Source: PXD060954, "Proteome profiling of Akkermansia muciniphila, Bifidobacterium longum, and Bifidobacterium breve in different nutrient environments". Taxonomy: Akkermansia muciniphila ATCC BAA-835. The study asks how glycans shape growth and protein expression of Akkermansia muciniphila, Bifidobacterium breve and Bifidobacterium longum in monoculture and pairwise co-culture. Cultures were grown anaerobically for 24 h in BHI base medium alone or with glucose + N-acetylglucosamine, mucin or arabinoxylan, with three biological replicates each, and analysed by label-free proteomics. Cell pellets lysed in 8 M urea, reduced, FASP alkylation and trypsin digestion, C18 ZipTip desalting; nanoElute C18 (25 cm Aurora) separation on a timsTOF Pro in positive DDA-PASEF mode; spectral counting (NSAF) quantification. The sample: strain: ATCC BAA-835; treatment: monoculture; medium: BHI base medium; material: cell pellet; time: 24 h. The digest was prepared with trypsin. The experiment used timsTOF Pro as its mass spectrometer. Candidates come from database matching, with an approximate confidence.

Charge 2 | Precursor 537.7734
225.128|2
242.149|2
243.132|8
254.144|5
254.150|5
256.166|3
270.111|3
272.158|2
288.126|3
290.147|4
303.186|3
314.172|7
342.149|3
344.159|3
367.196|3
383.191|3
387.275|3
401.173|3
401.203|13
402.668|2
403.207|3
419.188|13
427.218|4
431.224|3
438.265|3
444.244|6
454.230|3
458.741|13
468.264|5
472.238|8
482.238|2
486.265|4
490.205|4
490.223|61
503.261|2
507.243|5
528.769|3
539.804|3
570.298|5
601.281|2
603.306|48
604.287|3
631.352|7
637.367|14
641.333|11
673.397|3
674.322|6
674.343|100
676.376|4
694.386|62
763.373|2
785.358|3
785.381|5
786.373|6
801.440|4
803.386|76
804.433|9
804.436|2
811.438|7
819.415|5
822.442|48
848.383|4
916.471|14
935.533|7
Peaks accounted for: 290.147 y2+ | 419.188 y3+ | 490.223 y4+ | 603.306 y5+ | 674.343 y6+ | 803.386 y7+ | 916.471 y8+ | 458.741 y8++ | 272.158 b3+ | 401.203 b4+ | 472.238 b5+ | 401.173 y3-H2O+ | 785.381 y7-H2O+ | 254.150 b3-H2O+ | 383.191 b4-H2O+ | 454.230 b5-H2O+ | 444.244 a5+ | 528.769 precursor-H2O++ | 243.132 LE internal | 256.166 AIA internal | 314.172 LEA internal
Suggested sequence: ASLEAIAEDR - 0.99
Chemical formula: C44H75N13O18 | Calculated monoisotopic mass: 1073.5353 Da | Error: -2.8 ppm | Matched intensity: 58% | Bonds covered: 7 of 9 | Source protein: 3'-5' exonuclease (Amuc_0573, B2UPD3) | Position in protein: 326-335 | Protein's organism: Akkermansia muciniphila | Observed mass: 1073.532 Da